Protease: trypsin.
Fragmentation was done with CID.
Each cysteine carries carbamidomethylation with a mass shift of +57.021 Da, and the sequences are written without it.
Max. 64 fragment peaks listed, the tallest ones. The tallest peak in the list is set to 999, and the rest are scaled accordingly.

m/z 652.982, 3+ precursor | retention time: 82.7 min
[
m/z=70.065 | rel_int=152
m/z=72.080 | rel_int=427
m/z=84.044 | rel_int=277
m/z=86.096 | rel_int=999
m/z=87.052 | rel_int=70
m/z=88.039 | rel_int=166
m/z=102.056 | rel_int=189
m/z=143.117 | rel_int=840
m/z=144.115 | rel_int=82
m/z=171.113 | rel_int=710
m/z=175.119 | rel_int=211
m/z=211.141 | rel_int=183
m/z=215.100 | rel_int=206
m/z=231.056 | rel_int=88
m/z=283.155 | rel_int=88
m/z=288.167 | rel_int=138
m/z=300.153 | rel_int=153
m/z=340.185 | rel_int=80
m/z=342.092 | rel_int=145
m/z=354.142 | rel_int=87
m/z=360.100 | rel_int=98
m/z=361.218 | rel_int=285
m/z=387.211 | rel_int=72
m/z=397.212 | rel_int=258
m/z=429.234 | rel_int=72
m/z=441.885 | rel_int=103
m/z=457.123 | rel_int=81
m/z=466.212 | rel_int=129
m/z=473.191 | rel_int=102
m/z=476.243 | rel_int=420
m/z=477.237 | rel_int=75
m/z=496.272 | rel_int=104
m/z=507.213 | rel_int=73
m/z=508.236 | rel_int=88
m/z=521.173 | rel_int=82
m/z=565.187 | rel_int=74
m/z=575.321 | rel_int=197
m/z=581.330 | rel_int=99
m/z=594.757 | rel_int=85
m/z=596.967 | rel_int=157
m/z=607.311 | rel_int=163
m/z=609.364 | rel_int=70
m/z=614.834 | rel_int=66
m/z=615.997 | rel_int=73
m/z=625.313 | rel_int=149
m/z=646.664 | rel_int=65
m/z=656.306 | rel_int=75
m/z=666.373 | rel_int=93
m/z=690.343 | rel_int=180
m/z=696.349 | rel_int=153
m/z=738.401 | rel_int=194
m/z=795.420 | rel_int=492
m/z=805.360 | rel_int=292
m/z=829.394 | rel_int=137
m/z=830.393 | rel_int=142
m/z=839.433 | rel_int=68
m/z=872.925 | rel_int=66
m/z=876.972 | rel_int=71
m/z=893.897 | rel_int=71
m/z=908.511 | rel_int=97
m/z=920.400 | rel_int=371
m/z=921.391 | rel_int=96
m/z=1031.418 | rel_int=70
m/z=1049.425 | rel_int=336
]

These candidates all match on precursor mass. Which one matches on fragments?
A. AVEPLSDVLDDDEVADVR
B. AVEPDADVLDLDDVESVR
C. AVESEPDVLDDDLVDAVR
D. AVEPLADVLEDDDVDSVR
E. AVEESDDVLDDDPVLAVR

Pick D, AVEPLADVLEDDDVDSVR. Matched ions (b and y): 5 for A, 6 for B, 4 for C, 17 for D and 4 for E.

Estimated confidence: 0.99
Peak identities: 86.096 [imm(L/I)], 143.117 [a2], 171.113 [b2], 795.420 [b8], 72.080 [imm(V)], 476.243 [y4], 920.400 [y8], 1049.425 [y9], 805.360 [y7], 361.218 [y3], 84.044 [imm(E-18)], 397.212 [b4], 175.119 [y1], 575.321 [y5], 690.343 [y6], 88.039 [imm(D)], 300.153 [b3], 696.349 [b7], 70.065 [imm(P)], 288.167 [y5(2+)], 829.394 [y15(2+)], 496.272 [PLADV internal], 581.330 [b6], 908.511 [b9], 340.185 [EPL internal], 1031.418 [y9-18], 609.364 [PLADVL internal]